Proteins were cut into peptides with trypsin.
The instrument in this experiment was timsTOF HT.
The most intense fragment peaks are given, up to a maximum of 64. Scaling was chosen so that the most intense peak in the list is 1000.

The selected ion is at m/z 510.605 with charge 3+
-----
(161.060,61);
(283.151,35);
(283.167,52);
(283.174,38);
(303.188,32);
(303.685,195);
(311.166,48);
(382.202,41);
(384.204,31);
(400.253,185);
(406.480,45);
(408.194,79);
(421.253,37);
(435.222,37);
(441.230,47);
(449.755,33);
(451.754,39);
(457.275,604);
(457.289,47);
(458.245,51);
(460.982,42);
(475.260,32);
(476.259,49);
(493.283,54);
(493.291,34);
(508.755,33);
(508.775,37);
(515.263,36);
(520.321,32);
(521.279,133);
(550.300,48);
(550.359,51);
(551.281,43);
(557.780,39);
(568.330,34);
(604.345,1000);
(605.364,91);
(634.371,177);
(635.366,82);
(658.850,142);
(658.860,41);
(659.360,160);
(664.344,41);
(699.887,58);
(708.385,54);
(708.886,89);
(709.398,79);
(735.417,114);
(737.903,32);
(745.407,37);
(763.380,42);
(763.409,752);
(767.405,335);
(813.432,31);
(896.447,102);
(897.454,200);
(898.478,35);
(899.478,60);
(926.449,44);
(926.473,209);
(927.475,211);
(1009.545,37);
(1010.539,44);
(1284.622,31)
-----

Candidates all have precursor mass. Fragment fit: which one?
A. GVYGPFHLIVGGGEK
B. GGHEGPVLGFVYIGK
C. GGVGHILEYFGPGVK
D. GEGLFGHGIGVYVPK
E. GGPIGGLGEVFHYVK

C fits best.

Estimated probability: 99%
Labelled peaks: b8^2 = 382.202, y7^2 = 384.204, y4 = 400.253, b5 = 408.194, int. GHIL = 421.253, y5 = 457.275, a6 = 493.283, b6 = 521.279, y6 = 604.345, b7 = 634.371, y12^2 = 658.850, y13-17^2 = 699.887, y13^2 = 708.385, y13^2+i = 708.886, b8-18 = 745.407, b8 = 763.409, y7 = 767.405, y8 = 896.447, a9 = 898.478, b9 = 926.473, b9+i = 927.475, y9 = 1009.545, b13 = 1284.622